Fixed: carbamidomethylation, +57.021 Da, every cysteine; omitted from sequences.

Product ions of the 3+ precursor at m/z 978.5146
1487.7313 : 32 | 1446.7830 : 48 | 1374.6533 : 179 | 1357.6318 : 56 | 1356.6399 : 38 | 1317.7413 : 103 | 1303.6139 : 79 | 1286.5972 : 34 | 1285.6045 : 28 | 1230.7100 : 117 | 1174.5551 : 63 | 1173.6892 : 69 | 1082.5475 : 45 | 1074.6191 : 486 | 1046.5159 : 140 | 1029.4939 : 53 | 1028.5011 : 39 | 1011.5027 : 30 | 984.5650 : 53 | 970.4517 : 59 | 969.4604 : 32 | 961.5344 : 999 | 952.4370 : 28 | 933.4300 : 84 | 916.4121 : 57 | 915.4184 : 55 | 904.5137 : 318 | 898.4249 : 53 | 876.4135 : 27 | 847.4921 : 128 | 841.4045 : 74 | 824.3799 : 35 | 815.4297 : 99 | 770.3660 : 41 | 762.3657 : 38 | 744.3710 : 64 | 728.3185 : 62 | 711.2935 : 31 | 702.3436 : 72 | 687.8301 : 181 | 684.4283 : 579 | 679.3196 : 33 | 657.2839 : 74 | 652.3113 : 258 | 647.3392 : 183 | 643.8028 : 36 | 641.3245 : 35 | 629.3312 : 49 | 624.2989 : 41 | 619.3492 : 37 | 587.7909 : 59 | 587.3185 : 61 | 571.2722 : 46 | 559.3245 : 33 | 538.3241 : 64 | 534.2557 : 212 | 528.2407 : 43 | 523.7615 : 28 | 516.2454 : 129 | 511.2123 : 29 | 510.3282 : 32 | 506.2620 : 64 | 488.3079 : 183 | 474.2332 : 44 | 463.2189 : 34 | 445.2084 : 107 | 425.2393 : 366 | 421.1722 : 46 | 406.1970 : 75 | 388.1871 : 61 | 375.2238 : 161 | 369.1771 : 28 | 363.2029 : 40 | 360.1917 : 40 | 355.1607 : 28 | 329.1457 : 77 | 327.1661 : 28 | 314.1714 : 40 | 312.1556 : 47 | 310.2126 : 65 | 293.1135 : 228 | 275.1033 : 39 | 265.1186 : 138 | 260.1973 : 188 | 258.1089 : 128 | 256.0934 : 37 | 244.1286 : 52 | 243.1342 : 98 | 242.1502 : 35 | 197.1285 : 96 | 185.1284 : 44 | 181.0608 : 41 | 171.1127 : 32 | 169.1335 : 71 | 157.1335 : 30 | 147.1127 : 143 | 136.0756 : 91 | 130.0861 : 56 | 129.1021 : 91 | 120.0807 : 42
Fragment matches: 147.1127 y(1) +K; 260.1973 y(2) +I; 375.2238 y(3) +D; 488.3079 y(4) +L; 684.4283 y(6) +PV; 847.4921 y(7) +Y; 904.5137 y(8) +G; 961.5344 y(9) +G; 1074.6191 y(10) +L; 1173.6892 y(11) +V; 1230.7100 y(12) +G; 1317.7413 y(13) +S; 1446.7830 y(14) +E; 293.1135 b(2) +EY; 406.1970 b(3) +I; 463.2189 b(4) +G; 534.2557 b(5) +A; 647.3392 b(6) +I; 762.3657 b(7) +D; 876.4135 b(8) +N; 933.4300 b(9) +G; 1046.5159 b(10) +I; 1303.6139 b(12) +QE; 1374.6533 b(13) +A; 1487.7313 b(14) +L; 129.1021 y(1)-H2O; 130.0861 y(1)-NH3; 275.1033 b(2)-H2O; 388.1871 b(3)-H2O; 445.2084 b(4)-H2O; 516.2454 b(5)-H2O; 629.3312 b(6)-H2O; 915.4184 b(9)-H2O; 916.4121 b(9)-NH3; 1028.5011 b(10)-H2O; 1029.4939 b(10)-NH3; 1285.6045 b(12)-H2O; 1286.5972 b(12)-NH3; 1356.6399 b(13)-H2O; 1357.6318 b(13)-NH3; 265.1186 a(2); 506.2620 a(5); 619.3492 a(6); 157.1335 internal AI-CO; 169.1335 internal PV-CO; 171.1127 internal IG; 185.1284 internal AI; 197.1285 internal PV; 242.1502 internal IQ; 243.1342 internal LE; 244.1286 internal SGV; 258.1089 internal QE; 310.2126 internal PVL; 314.1714 internal EAL; 329.1457 internal QEA; 360.1917 internal YPV; 425.2393 internal PVLD; 538.3241 internal PVLDI; 136.0756 Imm-Y
Assignment: EYIGAIDNGIQEALESGVLGGYPVLDIK, 99%
Modifications: none; Formula: C132H209N31O44; Monoisotopic mass: 2932.5070 Da; Precursor neutral mass: 2932.522 Da; Stretches of unproven order: E1-Y2, Q11-E12, P23-V24

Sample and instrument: Peptides were produced with trypsin as the protease. Instrument: Orbitrap Exploris 480, HCD.